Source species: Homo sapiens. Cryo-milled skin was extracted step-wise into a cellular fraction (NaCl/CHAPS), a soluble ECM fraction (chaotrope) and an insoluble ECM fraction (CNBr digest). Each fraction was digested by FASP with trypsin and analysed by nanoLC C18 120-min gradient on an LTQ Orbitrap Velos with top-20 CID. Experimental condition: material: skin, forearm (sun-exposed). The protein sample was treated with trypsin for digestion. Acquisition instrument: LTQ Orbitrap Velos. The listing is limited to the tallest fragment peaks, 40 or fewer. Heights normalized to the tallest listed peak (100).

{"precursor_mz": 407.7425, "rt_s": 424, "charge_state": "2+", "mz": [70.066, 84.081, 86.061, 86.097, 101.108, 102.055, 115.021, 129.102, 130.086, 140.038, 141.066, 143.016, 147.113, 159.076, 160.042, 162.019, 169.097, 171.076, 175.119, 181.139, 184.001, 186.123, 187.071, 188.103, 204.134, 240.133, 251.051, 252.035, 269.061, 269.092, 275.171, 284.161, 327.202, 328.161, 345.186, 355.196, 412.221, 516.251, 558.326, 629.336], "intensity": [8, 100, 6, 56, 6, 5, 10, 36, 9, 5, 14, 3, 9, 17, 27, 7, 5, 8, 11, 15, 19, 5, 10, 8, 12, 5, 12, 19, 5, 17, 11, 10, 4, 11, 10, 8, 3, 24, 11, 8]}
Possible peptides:
- KGAP(+15.99)GLAGK (70%)
Explained peaks: y1 (147.11), y2 (204.13), y3 (275.17), y6 (558.33), b2 (186.12), y1-H2O (129.10), y1-NH3 (130.09), b2-NH3 (169.10), b3-NH3 (240.13), a1 (101.11), int(P(+15.99)GL) (284.16), int(AP(+15.99)GL) (355.20), int(P(+15.99)GLAG) (412.22), imm. P (70.07), imm. K-NH3 (84.08), imm. L/I (86.10)